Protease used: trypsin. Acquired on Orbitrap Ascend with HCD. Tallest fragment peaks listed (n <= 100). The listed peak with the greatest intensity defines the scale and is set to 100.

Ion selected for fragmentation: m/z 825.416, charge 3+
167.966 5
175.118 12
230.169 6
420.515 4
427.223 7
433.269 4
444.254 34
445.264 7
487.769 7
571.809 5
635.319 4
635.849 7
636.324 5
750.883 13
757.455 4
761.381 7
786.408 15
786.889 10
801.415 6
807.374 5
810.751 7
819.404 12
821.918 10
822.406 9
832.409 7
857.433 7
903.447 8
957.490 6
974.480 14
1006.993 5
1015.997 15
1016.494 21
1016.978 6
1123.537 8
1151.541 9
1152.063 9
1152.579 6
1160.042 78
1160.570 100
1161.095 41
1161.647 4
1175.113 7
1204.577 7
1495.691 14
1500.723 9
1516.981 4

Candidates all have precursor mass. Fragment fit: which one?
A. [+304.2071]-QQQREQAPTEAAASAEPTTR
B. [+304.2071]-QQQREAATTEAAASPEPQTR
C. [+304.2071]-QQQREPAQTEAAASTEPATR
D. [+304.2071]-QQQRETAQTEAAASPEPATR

C ([+304.2071]-QQQREPAQTEAAASTEPATR). Series b and y, matched ions: 14 for A, 5 for B, 17 for C and 7 for D.

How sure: 99%
Peaks accounted for: [(175.118, "y1"), (444.254, "y4"), (761.381, "y7"), (832.409, "y8"), (903.447, "y9"), (974.480, "y10"), (1204.577, "y12"), (1500.723, "y15"), (433.269, "b1"), (487.769, "b5++"), (571.809, "b7++"), (635.849, "b8++"), (750.883, "b10++"), (786.408, "b11++"), (821.918, "b12++"), (857.433, "b13++"), (1015.997, "b16++"), (427.223, "y4-NH3"), (957.490, "b5-NH3"), (1006.993, "b16-H2O++"), (819.404, "prec-H2O+++"), (1016.494, "b16++ 13C")]